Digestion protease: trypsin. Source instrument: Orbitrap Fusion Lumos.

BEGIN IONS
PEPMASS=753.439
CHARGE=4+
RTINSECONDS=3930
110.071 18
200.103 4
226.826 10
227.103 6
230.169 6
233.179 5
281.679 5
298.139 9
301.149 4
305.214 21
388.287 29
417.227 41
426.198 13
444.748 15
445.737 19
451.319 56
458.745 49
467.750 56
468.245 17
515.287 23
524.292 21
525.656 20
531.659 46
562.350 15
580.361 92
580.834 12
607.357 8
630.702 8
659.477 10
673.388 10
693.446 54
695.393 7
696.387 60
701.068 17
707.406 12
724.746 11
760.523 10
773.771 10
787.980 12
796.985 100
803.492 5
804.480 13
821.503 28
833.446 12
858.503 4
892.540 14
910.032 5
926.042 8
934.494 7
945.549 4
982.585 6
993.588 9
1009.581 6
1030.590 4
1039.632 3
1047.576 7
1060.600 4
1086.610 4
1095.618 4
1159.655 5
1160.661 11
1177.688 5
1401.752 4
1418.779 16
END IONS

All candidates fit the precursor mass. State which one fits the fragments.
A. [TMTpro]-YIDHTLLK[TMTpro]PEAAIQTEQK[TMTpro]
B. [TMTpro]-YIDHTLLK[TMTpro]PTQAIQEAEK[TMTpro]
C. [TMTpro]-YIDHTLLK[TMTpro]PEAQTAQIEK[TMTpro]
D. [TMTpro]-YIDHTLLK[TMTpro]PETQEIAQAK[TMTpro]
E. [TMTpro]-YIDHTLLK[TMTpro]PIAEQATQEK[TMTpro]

C ([TMTpro]-YIDHTLLK[TMTpro]PEAQTAQIEK[TMTpro]).

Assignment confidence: almost certain, 99%
Annotation: H immonium = 110.07; AQ internal = 200.10; PE internal = 227.10; y2-18^2 = 281.68; PEA internal = 298.14; AQT internal = 301.15; cleaved tag = 305.21; b4^2 = 417.23; PEAQ internal = 426.20; y1 = 451.32; b5-18^2 = 458.75; b5^2 = 467.75; b6-18^2 = 515.29; b6^2 = 524.29; b8^3 = 531.66; y2-18 = 562.35; y2 = 580.36; b7^2 = 580.83; b11^3 = 630.70; LLK[TMTpro] internal = 659.48; b12^3 = 673.39; y3 = 693.45; b3 = 696.39; TLLK[TMTpro] internal = 760.52; b8-18^2 = 787.98; b8^2 = 796.99; y4-18 = 803.49; y4-17 = 804.48; y4 = 821.50; b4 = 833.45; y5 = 892.54; b10^2 = 910.03; y11^2 = 926.04; b5 = 934.49; b11^2 = 945.55; y12^2 = 982.59; y6 = 993.59; b12^2 = 1009.58; b6 = 1047.58; b14-18^2 = 1086.61; b14^2 = 1095.62; b15^2 = 1159.66; b7 = 1160.66; y10-17 = 1401.75; y10 = 1418.78